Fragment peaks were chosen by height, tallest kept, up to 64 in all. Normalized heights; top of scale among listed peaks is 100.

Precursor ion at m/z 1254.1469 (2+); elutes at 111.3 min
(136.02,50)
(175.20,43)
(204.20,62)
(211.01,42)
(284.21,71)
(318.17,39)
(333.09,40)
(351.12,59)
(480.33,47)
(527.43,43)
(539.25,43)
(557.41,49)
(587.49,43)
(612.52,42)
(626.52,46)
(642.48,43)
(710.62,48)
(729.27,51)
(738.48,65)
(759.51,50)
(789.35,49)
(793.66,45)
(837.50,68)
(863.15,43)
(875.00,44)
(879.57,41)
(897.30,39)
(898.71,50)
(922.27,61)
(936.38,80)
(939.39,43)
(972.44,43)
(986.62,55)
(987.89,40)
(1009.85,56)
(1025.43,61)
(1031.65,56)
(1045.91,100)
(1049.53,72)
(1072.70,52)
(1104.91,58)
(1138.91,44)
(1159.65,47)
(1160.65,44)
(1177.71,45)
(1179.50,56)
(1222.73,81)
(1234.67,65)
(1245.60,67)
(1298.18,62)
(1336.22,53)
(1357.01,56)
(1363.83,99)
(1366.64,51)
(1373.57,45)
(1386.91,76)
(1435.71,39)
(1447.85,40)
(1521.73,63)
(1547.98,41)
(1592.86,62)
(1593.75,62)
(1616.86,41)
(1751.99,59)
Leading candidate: LAISTALSSAASAEGGAIVVEEFGEK
Confidence: 0.90
Elemental formula: C109H179N27O40 | Theoretical neutral mass: 2506.2803 Da | Precursor error: -0.4 ppm | Precursor neutral mass: 2506.279 Da
Ions assigned:
(136.02,50) unknown
(175.20,43) unknown
(204.20,62) unknown
(211.01,42) unknown
(284.21,71) unknown
(318.17,39) unknown
(333.09,40) y3+
(351.12,59) unknown
(480.33,47) y4+
(527.43,43) unknown
(539.25,43) unknown
(557.41,49) b6+
(587.49,43) unknown
(612.52,42) unknown
(626.52,46) unknown
(642.48,43) unknown
(710.62,48) unknown
(729.27,51) unknown
(738.48,65) y6+
(759.51,50) unknown
(789.35,49) unknown
(793.66,45) unknown
(837.50,68) y7+
(863.15,43) unknown
(875.00,44) unknown
(879.57,41) unknown
(897.30,39) unknown
(898.71,50) unknown
(922.27,61) unknown
(936.38,80) y8+
(939.39,43) unknown
(972.44,43) unknown
(986.62,55) b11+
(987.89,40) unknown
(1009.85,56) unknown
(1025.43,61) unknown
(1031.65,56) unknown
(1045.91,100) unknown
(1049.53,72) y9+
(1072.70,52) unknown
(1104.91,58) unknown
(1138.91,44) unknown
(1159.65,47) unknown
(1160.65,44) unknown
(1177.71,45) y11+
(1179.50,56) unknown
(1222.73,81) unknown
(1234.67,65) y12+
(1245.60,67) parent-H2O++
(1298.18,62) unknown
(1336.22,53) unknown
(1357.01,56) unknown
(1363.83,99) y13+
(1366.64,51) unknown
(1373.57,45) unknown
(1386.91,76) unknown
(1435.71,39) unknown
(1447.85,40) unknown
(1521.73,63) y15+
(1547.98,41) unknown
(1592.86,62) y16+
(1593.75,62) y16+ 13C
(1616.86,41) unknown
(1751.99,59) unknown

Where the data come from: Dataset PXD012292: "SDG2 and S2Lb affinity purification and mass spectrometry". The origin of the sample is Arabidopsis thaliana. Sample conditions: material: seedlings; time: 10 days old. The peptides result from digestion with trypsin. The measurements were made on Orbitrap Fusion. Low-resolution MS/MS; allow 0.5 m/z on fragment masses.